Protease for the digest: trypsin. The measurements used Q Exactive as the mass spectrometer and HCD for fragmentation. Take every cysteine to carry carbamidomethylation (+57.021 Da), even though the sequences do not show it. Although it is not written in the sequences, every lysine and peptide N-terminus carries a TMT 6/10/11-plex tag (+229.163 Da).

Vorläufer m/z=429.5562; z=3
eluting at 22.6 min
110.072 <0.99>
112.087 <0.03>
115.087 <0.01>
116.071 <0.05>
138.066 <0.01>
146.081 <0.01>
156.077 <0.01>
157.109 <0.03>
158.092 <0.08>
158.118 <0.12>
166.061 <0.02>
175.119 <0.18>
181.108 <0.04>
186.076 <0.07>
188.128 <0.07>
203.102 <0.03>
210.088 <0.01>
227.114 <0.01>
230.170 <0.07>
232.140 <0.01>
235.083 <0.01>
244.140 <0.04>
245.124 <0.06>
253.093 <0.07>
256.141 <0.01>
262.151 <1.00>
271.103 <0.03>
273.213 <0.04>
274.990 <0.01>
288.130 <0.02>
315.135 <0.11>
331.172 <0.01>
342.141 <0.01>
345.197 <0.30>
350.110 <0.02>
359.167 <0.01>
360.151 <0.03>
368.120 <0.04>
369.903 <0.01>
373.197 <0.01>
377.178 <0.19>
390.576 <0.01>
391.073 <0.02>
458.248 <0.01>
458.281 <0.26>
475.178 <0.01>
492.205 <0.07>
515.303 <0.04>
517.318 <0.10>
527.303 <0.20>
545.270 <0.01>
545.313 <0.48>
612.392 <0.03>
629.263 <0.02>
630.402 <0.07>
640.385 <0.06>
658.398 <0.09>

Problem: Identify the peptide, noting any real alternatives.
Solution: DLSIHDN[Deamidated]SR
Assignment confidence: 99%

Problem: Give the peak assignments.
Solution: 262.151 -> y2 | 110.072 -> immonium H | 545.313 -> b3 | 345.197 -> b1 | 458.281 -> b2 | 527.303 -> b3-H2O | 377.178 -> y3 | 175.119 -> y1 | 315.135 -> y5(2+) | 517.318 -> a3 | 658.398 -> b4 | 158.092 -> y1-NH3 | 630.402 -> a4 | 253.093 -> internal HD | 492.205 -> y4 | 230.170 -> whole tag | 245.124 -> y2-NH3 | 640.385 -> b4-H2O | 368.120 -> internal HDN[Deamidated] | 244.140 -> y2-H2O | 112.087 -> immonium R-NH3 | 360.151 -> y3-NH3 | 157.109 -> y1-H2O | 629.263 -> y5 | 359.167 -> y3-H2O | 475.178 -> y4-NH3

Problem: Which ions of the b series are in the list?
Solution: b1, b2, b3 and b4.

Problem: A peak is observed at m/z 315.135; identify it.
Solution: At m/z 315.135: y5(2+), corresponding to the last 5 residues (HDNSR), charge 2+.

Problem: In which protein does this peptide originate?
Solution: Protein unc-45 homolog B (Unc45b, Q8CGY6), residues 311 to 319.

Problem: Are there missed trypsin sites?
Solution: No.